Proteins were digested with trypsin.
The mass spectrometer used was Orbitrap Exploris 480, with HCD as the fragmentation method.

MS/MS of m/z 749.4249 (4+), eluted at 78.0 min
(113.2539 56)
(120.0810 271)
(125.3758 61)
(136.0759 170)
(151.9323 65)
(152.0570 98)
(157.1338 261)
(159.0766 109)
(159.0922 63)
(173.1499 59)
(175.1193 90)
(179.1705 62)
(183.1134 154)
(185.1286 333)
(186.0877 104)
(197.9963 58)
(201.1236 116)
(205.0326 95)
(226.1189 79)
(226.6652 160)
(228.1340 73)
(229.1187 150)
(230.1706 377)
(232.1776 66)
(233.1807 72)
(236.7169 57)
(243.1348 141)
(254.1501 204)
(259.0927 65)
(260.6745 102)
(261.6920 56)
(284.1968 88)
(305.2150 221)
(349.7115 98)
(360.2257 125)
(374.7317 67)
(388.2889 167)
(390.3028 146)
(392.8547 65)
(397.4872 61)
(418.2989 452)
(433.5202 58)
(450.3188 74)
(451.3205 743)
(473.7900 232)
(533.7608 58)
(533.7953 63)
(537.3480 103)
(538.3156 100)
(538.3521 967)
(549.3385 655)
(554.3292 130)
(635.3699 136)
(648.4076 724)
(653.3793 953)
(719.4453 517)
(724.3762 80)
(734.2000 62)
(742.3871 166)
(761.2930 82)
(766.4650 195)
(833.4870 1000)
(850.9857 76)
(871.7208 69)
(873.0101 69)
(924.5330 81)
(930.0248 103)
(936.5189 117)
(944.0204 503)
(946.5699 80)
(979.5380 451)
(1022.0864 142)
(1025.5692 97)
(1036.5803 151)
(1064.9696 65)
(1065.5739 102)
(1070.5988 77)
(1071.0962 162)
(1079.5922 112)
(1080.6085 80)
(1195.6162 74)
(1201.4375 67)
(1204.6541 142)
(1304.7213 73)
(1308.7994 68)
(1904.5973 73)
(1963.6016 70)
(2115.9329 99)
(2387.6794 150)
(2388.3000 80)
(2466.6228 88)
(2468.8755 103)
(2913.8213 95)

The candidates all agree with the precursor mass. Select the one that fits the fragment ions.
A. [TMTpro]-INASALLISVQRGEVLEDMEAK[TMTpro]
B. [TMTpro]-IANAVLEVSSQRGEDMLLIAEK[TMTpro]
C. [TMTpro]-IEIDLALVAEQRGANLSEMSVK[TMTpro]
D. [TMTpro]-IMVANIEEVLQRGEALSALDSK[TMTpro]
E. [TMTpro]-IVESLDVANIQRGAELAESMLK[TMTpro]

D
Looking at matched b and y ions, we get 2 for A, 2 for B, 2 for C, 16 for D and 2 for E.

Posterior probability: 0.99
Peak labels: 451.3205 (y1 +K[TMTpro]), 538.3521 (y2 +S), 653.3793 (y3 +D), 766.4650 (y4 +L), 924.5330 (y6 +SA), 418.2989 (b1 +[TMTpro]-I), 549.3385 (b2 +M), 648.4076 (b3 +V), 719.4453 (b4 +A), 833.4870 (b5 +N), 946.5699 (b6 +I), 1204.6541 (b8 +EE), 850.9857 (b12 2+), 944.0204 (b14 2+ +GE), 979.5380 (b15 2+ +A), 1079.5922 (b17 2+ +LS), 260.6745 (y2-H2O 2+), 635.3699 (y3-H2O), 374.7317 (y4-H2O 2+), 1070.5988 (b17-H2O 2+), 390.3028 (a1), 157.1338 (internal AL-CO), 159.0766 (internal SA), 183.1134 (internal LS-H2O), 185.1286 (internal AL), 186.0877 (internal AN), 201.1236 (internal LS), 228.1340 (internal NI), 229.1187 (internal EV), 243.1348 (internal IE), 259.0927 (internal EE), 305.2150 (intact tag), 1071.0962 (b17-H2O 2+ isotope)